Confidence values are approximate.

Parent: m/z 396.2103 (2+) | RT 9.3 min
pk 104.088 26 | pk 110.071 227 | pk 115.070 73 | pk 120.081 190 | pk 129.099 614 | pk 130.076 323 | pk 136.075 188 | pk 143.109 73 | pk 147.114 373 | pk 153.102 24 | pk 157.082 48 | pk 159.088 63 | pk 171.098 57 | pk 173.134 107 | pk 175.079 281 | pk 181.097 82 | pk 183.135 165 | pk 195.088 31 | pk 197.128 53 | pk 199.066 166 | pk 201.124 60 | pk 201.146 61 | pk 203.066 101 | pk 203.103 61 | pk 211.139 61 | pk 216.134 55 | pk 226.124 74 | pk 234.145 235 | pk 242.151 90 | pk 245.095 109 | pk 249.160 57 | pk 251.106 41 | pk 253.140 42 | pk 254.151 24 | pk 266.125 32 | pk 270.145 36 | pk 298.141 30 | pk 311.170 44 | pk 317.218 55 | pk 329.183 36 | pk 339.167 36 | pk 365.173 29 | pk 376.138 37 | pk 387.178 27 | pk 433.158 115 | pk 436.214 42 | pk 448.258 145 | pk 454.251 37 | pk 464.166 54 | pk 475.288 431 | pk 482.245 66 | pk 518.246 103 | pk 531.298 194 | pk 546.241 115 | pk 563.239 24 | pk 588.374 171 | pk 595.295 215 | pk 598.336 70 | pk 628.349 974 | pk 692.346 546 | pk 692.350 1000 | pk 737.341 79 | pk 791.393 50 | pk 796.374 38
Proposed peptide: VPM[Oxidation]MGIK 95%
PTMs: oxidation on M3; Residues whose order the peaks leave open: G5-I6
Peaks accounted for:
| m/z | ion |
|---|---|
| 147.114 | y1 |
| 317.218 | y3 |
| 448.258 | y4 |
| 595.295 | y5 |
| 692.346 | y6 |
| 197.128 | b2 |
| 531.298 | y5-64 |
| 628.349 | y6-64 |

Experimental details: Protease for the digest: trypsin.